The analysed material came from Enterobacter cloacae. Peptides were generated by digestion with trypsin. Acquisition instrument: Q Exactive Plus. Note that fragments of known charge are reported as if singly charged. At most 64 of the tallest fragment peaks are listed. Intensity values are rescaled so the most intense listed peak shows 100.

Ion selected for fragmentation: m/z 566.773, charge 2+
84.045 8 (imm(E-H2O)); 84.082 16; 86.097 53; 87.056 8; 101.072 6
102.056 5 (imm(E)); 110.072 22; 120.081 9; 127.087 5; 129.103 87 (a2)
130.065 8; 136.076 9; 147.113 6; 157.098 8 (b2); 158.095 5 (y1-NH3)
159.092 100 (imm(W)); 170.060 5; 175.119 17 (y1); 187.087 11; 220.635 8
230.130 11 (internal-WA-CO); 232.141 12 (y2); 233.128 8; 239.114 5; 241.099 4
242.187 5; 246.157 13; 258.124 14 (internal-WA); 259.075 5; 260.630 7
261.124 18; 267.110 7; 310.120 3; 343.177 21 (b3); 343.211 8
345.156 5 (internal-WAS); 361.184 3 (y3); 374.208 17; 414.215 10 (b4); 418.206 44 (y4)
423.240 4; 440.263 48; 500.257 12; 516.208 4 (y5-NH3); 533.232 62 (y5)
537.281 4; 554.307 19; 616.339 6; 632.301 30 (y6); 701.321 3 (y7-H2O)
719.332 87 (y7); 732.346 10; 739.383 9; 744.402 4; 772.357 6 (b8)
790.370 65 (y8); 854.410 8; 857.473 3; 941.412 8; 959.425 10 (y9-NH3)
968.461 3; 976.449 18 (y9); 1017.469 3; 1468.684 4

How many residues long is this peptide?
11 amino acid residues.

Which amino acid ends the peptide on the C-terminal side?
R = arginine.

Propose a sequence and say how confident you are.
GVWASVN[Deamidated]GEGR, probability 99%

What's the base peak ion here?
m/z 159.092, ion imm(W), the immonium ion of tryptophan.

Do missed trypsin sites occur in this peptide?
No missed cleavages.

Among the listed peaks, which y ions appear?
y1, y2, y3, y4, y5, y6, y7, y8 and y9.

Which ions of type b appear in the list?
b2, b3, b4 and b8.